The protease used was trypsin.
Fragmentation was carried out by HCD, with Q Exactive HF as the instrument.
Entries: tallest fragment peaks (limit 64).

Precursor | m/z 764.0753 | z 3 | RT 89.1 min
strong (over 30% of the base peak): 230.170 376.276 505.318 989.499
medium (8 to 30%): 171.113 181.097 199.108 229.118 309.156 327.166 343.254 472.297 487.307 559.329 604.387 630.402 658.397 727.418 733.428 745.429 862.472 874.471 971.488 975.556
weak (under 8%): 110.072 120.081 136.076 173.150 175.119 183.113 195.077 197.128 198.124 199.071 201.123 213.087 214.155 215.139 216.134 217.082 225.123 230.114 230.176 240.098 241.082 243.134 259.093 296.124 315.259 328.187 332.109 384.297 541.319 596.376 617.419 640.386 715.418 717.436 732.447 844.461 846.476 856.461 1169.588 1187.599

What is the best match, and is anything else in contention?
[TMT6plex]-LESVSEDPTQLEEVEK[TMT6plex] (firm)

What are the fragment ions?
y1+ 376.276, y2+ 505.318, y3+ 604.387, y4+ 733.428, y5+ 862.472, y6+ 975.556, b1+ 343.254, b2+ 472.297, b3+ 559.329, b4+ 658.397, b5+ 745.429, b6+ 874.471, b7+ 989.499, b9+ 1187.599, y2-H2O+ 487.307, y4-H2O+ 715.418, y5-H2O+ 844.461, b3-H2O+ 541.319, b4-H2O+ 640.386, b5-H2O+ 727.418, b6-H2O+ 856.461, b7-H2O+ 971.488, b9-H2O+ 1169.588, a1+ 315.259, a4+ 630.402, a5+ 717.436, a6+ 846.476, PT-CO internal 171.113, PT-H2O internal 181.097, ES-H2O internal 199.071, PT internal 199.108, EV-CO internal 201.123, DP internal 213.087, LE-CO internal 215.139, ES internal 217.082, LE-H2O internal 225.123, EV internal 229.118, TQ internal 230.114, EE-H2O internal 241.082, LE internal 243.134, EE internal 259.093, PTQ-H2O internal 309.156, PTQ internal 327.166, SED internal 332.109, whole tag 230.170